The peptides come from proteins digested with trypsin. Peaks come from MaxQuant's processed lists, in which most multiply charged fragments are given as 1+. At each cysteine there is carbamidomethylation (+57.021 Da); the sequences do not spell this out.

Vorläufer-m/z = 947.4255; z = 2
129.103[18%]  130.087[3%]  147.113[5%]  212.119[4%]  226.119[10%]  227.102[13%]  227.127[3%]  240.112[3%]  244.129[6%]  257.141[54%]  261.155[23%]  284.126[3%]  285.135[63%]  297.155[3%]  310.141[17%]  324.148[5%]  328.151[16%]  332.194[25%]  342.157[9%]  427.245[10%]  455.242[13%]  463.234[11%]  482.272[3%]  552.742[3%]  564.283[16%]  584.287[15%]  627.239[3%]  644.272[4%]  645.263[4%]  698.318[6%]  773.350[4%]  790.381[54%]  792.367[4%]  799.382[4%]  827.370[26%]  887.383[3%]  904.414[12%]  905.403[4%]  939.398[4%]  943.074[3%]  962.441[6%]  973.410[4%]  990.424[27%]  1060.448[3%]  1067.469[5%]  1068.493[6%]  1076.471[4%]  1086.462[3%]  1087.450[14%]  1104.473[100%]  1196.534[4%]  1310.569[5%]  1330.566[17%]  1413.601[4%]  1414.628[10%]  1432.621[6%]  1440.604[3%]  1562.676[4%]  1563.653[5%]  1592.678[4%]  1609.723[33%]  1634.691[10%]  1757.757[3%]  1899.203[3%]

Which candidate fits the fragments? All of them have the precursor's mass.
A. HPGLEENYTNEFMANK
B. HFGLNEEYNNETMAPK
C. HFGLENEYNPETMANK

HFGLENEYNPETMANK, listed as C.

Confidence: 99%
Assignments:
ion	m/z
y1-H2O	129.10
y1-NH3	130.09
y1	147.11
int PE	227.10
y2-NH3	244.13
a2	257.14
y2	261.16
b2	285.14
int PET-H2O	310.14
b3-H2O	324.15
int PET	328.15
y3	332.19
b3	342.16
a4	427.25
b4	455.24
y4	463.23
b9(2+)	552.74
y5	564.28
b5	584.29
int PETMAN	644.27
b6	698.32
y7-NH3	773.35
y7	790.38
b7	827.37
y8-NH3	887.38
y8	904.41
a8	962.44
b8-NH3	973.41
b8	990.42
y9	1067.47
b9-H2O	1086.46
b9-NH3	1087.45
b9	1104.47
y10	1196.53
y11	1310.57
b11	1330.57
b12-H2O	1413.60
b13	1562.68
y14-NH3	1592.68
y14	1609.72